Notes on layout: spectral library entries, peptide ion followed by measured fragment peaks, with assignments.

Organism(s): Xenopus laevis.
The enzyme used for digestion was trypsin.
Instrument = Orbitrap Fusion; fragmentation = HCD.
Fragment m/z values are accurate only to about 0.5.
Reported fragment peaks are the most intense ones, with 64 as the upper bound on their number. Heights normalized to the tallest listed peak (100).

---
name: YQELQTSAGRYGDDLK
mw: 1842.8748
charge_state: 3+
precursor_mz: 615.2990
masses: [129.11,130.05,136.08,147.05,175.15,181.13,225.12,233.12,237.16,242.09,260.14,292.11,331.20,364.99,375.32,394.73,395.71,398.62,456.23,457.29,466.14,484.32,484.98,486.04,529.42,541.04,554.83,585.87,588.11,597.34,637.34,647.45,655.68,708.92,712.47,728.56,766.12,768.13,776.89,832.56,836.25,840.70,844.57,858.44,867.37,905.08,923.39,959.69,968.49,969.50,994.47,1028.31,1045.32,1051.44,1063.21,1081.46,1164.53,1182.55,1183.36,1219.11,1293.59,1294.58,1405.62,1406.62]
heights: [48.5,27.6,100.0,61.7,16.6,41.6,15.2,41.7,27.3,20.2,43.9,28.0,11.7,11.4,11.3,39.5,16.4,12.4,14.4,16.4,15.3,11.8,33.6,11.6,19.8,21.7,23.0,22.8,20.4,21.6,16.8,28.7,21.8,18.6,21.1,20.1,18.1,17.1,61.4,31.0,11.3,10.5,14.5,10.6,12.3,12.5,14.5,15.5,30.9,28.0,13.8,8.8,6.5,8.5,6.3,11.1,8.6,24.7,12.1,9.1,9.5,6.5,6.9,6.2]
assignment: ["y1-H2O",null,"immonium Y","y1",null,null,null,null,null,"y2-H2O","y2","b2",null,null,"y3","y11³⁺",null,null,null,null,null,null,null,null,null,"y10²⁺",null,null,null,null,null,null,"y12²⁺",null,"y13²⁺",null,null,null,"y14²⁺",null,null,null,null,null,null,null,"y8",null,null,null,"y9",null,null,null,null,"y10",null,"y11","y11+i",null,"y12-NH3","y12-NH3+i","y13-H2O",null]
Chance of being right: 99%

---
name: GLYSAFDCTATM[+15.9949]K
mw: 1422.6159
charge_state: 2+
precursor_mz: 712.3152
masses: [129.05,130.08,135.98,137.05,143.04,147.10,223.17,226.21,233.15,244.09,251.13,294.03,301.26,304.10,311.04,334.11,395.04,395.96,404.15,430.21,462.98,466.09,474.25,485.18,505.33,508.76,544.01,545.01,563.40,567.17,606.02,607.24,611.67,621.21,667.26,670.17,703.44,721.20,785.24,788.22,840.35,855.16,858.97,868.39,869.38,888.08,900.77,932.26,933.27,934.29,939.36,940.39,1003.41,1004.39,1026.36,1027.41,1090.39,1091.40,1189.58,1190.35,1215.49,1241.77,1253.27,1342.35]
heights: [20.2,12.0,100.0,11.2,17.8,13.2,17.6,6.7,10.0,8.7,14.0,10.9,6.5,11.1,10.7,8.3,13.8,7.2,6.4,6.3,10.9,10.9,12.3,22.9,5.3,5.7,6.8,6.2,5.0,5.8,12.4,6.2,6.0,6.0,9.9,14.0,8.1,11.0,12.4,6.2,6.6,5.3,5.1,16.0,9.1,5.8,4.7,20.1,18.8,8.4,9.7,5.6,8.8,9.1,14.7,9.9,17.4,15.0,6.7,4.8,3.0,2.8,6.0,2.9]
assignment: ["y1-H2O",null,"immonium Y",null,"a2","y1",null,null,null,null,null,"y2",null,null,null,"b3","y3",null,null,null,null,"y4","b5-H2O",null,null,null,null,null,null,"y5",null,null,null,"b6-H2O",null,"y6","precursor-H2O²⁺",null,"y7",null,null,null,null,null,null,null,null,"y8",null,null,null,null,"y9",null,null,null,"y10","y10+i",null,null,null,null,"y11",null]
Chance of being right: 99%

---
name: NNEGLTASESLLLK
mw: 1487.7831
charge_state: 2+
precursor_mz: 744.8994
masses: [129.09,130.16,136.06,147.11,187.17,199.10,212.10,227.11,229.02,244.07,260.15,286.08,311.02,341.12,343.20,349.84,358.16,398.01,412.13,415.07,430.19,449.26,468.14,472.13,507.25,515.22,525.27,543.16,571.32,596.29,601.23,625.82,626.63,690.95,698.20,699.17,727.47,751.29,789.35,790.28,843.14,858.56,860.40,861.49,864.36,890.77,914.98,961.41,962.35,963.42,972.19,977.52,1004.32,1074.62,1075.51,1112.46,1113.42,1121.45,1131.51,1132.52,1260.61,1261.70,1297.17,1420.45]
heights: [33.1,21.8,37.7,25.8,16.2,20.2,28.2,21.9,56.8,30.8,19.7,17.2,21.5,33.0,31.7,28.1,25.0,22.6,42.0,21.2,23.4,16.2,17.5,34.7,16.2,23.3,33.8,15.3,19.3,19.0,19.5,12.5,10.7,14.1,100.0,26.1,19.4,45.4,32.3,19.2,14.9,14.8,32.9,16.1,18.8,14.8,14.7,66.9,39.5,13.9,26.8,28.6,14.8,9.8,19.3,17.5,29.3,8.1,49.8,43.2,20.2,14.7,7.5,13.8]
assignment: ["y1-H2O",null,null,"y1",null,null,"b2-NH3",null,"b2",null,"y2",null,null,"b3-NH3",null,null,"b3","b4-NH3",null,"b4",null,null,"y4-H2O",null,null,null,null,null,null,null,"a6",null,null,null,null,null,null,null,"y7","y7+i",null,null,"y8","y8+i",null,null,null,"y9","y9+i",null,null,null,null,"y10",null,null,null,null,"y11","y11+i","y12","y12+i",null,null]
Chance of being right: 99%

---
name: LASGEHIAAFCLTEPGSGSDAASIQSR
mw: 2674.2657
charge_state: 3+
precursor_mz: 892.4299
masses: [129.05,130.21,136.06,185.02,197.15,199.13,209.11,226.09,246.02,276.07,299.94,370.08,390.04,399.88,489.12,550.62,556.98,568.26,590.18,592.25,595.26,607.92,616.59,617.25,647.41,661.37,680.72,708.12,709.22,732.33,748.07,761.40,787.08,847.25,850.37,882.39,883.67,916.46,934.50,991.45,992.40,997.44,998.43,1002.68,1060.27,1065.77,1071.86,1078.38,1100.45,1126.24,1135.49,1183.36,1185.64,1191.12,1213.55,1214.55,1232.45,1233.39,1273.96,1296.44,1361.49,1408.13,1426.52,1472.03]
heights: [32.9,24.3,12.7,14.9,18.8,20.3,14.0,14.9,12.0,13.1,18.2,12.9,20.5,14.2,12.5,16.8,19.8,13.7,33.5,11.7,23.1,45.0,67.1,62.0,15.5,13.7,14.5,21.9,16.2,35.7,18.2,16.4,24.9,21.0,39.4,23.3,26.1,16.4,19.3,23.3,20.6,25.8,18.8,16.0,18.1,21.0,17.3,26.1,47.1,17.8,29.5,17.5,21.3,16.5,14.2,17.0,100.0,55.4,16.1,16.4,17.2,17.0,15.5,13.4]
assignment: [null,null,null,"b2",null,null,null,null,null,null,null,null,"y3 or b8²⁺",null,null,"b11²⁺",null,"y12²⁺","y5",null,"b6",null,"y13²⁺",null,null,"y6",null,null,null,"y7",null,"b8-H2O",null,"y8","b9",null,null,"y9-H2O","y9","y10",null,"b10","b10+i",null,null,null,null,"y11","b11",null,"y12",null,null,null,"b12","y13-H2O","y13","y13+i",null,null,"y14",null,null,null]
Chance of being right: 99%